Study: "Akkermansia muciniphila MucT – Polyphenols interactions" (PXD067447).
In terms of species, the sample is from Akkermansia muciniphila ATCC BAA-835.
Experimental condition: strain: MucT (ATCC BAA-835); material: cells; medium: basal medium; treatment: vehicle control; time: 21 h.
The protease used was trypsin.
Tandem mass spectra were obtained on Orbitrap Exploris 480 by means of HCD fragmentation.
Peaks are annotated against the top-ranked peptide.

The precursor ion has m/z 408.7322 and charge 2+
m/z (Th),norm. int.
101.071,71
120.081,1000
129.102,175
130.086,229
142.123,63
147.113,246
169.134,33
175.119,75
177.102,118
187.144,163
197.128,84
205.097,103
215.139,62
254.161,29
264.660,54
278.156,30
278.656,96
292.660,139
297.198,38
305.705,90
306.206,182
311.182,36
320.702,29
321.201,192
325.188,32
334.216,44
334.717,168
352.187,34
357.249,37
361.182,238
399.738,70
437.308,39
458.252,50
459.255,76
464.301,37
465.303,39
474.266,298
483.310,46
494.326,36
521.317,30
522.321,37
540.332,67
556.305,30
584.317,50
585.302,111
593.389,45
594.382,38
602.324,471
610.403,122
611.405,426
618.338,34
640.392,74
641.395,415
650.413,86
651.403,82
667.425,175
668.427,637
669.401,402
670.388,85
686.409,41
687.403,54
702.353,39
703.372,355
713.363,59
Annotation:
175.119  y1
361.182  y3
474.266  y4
602.324  y5
703.372  y6
352.187  y6(2+)
215.139  b2
584.317  y5-H2O
585.302  y5-NH3
292.660  y5-H2O(2+)
197.128  b2-H2O
325.188  b3-H2O
187.144  a2
101.071  imm Q
Ranking:
#1 LTQLGER [0.99]
Mods: none | Formula: C34H61N11O12 | Monoisotopic mass: 815.4501 Da | Matched intensity: 26% | From protein: Haloacid dehalogenase-like hydrolase (Amuc_0680, B2UPY2) | Residues: 76-82 | Species: Akkermansia muciniphila | Precursor neutral mass: 815.450 Da | Order not fixed by the main ion series: G5-E6
Probable second peptide in the scan: FGPRPIK (2+), giving y1 147.113, b2 205.097, y3 357.249, b4 458.252, y5 610.403, y6 667.425